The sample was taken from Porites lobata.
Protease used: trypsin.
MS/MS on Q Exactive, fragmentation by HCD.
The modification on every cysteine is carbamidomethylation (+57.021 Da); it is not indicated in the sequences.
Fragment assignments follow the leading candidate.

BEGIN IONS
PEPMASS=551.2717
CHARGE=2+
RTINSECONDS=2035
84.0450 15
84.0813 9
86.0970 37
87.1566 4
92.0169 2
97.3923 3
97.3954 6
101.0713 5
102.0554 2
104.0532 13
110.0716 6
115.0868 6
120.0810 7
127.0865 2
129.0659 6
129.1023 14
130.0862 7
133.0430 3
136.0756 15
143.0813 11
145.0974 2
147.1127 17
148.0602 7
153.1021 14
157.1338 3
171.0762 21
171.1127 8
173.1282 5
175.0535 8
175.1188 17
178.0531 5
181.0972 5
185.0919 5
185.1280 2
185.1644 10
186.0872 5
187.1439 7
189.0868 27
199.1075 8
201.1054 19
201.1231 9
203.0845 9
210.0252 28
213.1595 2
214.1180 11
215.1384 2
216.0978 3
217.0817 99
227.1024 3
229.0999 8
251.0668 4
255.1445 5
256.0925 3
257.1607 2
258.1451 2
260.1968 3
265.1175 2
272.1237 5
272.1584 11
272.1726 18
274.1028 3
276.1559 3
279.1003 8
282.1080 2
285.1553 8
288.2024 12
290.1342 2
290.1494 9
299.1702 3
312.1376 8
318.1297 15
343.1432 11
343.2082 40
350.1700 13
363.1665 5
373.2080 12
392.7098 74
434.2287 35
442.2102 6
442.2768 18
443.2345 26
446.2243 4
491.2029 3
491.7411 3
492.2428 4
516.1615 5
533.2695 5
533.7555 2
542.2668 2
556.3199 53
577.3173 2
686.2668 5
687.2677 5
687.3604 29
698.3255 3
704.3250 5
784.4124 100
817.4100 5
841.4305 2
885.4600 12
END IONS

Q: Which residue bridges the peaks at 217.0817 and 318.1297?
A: The gap amounts to 101.0480; the matching residue is threonine (T) at residue mass 101.0477.

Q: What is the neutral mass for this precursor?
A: M = (m/z − 1.00728) × 2 = 1100.529 Da.

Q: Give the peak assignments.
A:
m/z 175.12: y1 +R
m/z 272.17: y2 +P
m/z 343.21: y3 +A
m/z 442.28: y4 +V
m/z 556.32: y5 +N
m/z 687.36: y6 +M
m/z 784.41: y7 +P
m/z 392.71: y7^2
m/z 885.46: y8 +T
m/z 443.23: y8^2
m/z 217.08: b2 +TD
m/z 318.13: b3 +T
m/z 255.14: y2-NH3
m/z 434.23: y8-H2O^2
m/z 491.74: y9-H2O^2
m/z 189.09: a2
m/z 290.13: a3
m/z 542.27: precursor-H2O^2
m/z 171.11: internal-VA
m/z 181.10: internal-TP-H2O
m/z 199.11: internal-TP
m/z 201.11: internal-PM-CO
m/z 214.12: internal-NV
m/z 229.10: internal-PM
m/z 285.16: internal-NVA
m/z 343.14: internal-PMN
m/z 442.21: internal-PMNV
m/z 104.05: imm(M)

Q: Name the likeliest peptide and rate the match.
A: TDTPMNVAPR [99%]

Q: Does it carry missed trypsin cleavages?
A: Missed sites: 0.

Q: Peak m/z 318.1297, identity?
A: The m/z 318.1297 peak is b3, meaning the first 3 residues (TDT), charge 1+.

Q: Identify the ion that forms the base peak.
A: The ion at m/z 784.4124 is y7, corresponding to the last 7 residues (PMNVAPR), charge 1+.